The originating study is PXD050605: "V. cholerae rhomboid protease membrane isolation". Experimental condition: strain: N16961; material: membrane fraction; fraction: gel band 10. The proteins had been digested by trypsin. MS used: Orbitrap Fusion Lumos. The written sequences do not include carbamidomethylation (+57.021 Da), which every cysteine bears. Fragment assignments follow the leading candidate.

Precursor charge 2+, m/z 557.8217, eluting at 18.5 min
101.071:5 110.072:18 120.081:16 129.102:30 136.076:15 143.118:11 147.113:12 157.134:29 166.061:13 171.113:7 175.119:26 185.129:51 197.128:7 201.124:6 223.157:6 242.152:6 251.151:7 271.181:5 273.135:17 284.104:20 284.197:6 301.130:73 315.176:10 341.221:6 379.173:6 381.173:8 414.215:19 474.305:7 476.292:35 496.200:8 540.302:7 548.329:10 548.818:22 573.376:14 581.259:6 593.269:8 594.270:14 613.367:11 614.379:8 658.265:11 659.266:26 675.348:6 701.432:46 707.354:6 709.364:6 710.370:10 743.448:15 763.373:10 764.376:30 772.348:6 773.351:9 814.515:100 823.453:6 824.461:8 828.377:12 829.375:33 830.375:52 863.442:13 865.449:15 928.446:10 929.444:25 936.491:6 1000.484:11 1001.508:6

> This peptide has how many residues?
9 residues long.

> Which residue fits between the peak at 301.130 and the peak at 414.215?
The distance between the peaks is 113.085, which fits the residue mass of leucine or isoleucine (L/I), 113.084.

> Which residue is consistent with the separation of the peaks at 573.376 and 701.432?
Spacing 128.056 -> glutamine (Q), residue mass 128.059.

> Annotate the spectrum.
175.119 y1 +R, 474.305 y4 +SVL, 573.376 y5 +V, 701.432 y6 +Q, 814.515 y7 +L, 476.292 y8²⁺ +H, 301.130 b2 +YH, 414.215 b3 +L, 710.370 b6-H2O, 273.135 a2, 548.818 precursor-H2O²⁺, 341.221 LQV internal, 101.071 imm. Q, 110.072 imm. H, 136.076 imm. Y

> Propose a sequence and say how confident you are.
YHLQVSVLR
Est. probability: 0.99

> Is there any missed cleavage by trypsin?
Zero missed sites.

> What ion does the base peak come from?
That's y7 at m/z 814.515, in other words the last 7 residues (LQVSVLR), charge 1+.